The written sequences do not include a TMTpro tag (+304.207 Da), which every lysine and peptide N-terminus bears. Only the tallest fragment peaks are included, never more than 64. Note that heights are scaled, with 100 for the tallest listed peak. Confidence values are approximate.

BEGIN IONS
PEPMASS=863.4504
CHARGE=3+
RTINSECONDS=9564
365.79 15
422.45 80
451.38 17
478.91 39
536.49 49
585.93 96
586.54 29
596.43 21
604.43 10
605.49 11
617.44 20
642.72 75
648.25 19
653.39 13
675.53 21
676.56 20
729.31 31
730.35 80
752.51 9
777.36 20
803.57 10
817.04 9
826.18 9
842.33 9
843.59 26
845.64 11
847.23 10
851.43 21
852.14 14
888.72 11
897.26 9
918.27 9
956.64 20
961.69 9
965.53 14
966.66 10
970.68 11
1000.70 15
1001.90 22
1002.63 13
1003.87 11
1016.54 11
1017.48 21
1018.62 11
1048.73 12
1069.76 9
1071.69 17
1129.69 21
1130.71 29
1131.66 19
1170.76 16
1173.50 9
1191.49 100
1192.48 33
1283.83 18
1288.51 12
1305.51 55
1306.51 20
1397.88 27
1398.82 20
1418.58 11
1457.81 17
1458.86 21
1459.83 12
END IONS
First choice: ALQLILDVLNPETSEDENDR (confidence 99%)
Modified residues: only the fixed ones; Precursor error: -0.3 ppm; Backbone bonds with an ion: 11 of 19; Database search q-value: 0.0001; Protein: Myb-binding protein 1A (MYBBP1A, Q9BQG0); Location: 685-704; Measured neutral mass: 2587.329 Da; Order taken from the database: A1-Q3, P11-E12, T13-S14, D16-R20
Peaks accounted for:
422.45 b5++
478.91 b6++
536.49 b7++
585.93 b8++
596.43 y10++
617.44 b3
642.72 b9++
648.25 y5
653.39 y11++
730.35 b4
777.36 y6
803.57 b12-H2O++
817.04 y14++
843.59 b5
956.64 b6
965.53 y8
966.66 y8 M+1
1071.69 b7
1170.76 b8
1173.50 y10-H2O
1191.49 y10
1192.48 y10 M+1
1283.83 b9
1288.51 y11-NH3
1305.51 y11
1306.51 y11 M+1
1397.88 b10
1398.82 b10 M+1
1418.58 y12

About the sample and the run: Organism of origin: Homo sapiens. Sample conditions: strain: HEK293T; material: cultured cells; extract: AHA-labelled newly synthesized proteins, streptavidin enrichment. The digest was prepared with trypsin. Fragmentation was carried out by CID, with Orbitrap Fusion Lumos as the instrument. Fragments were measured at unit resolution, so match them within 0.5 m/z.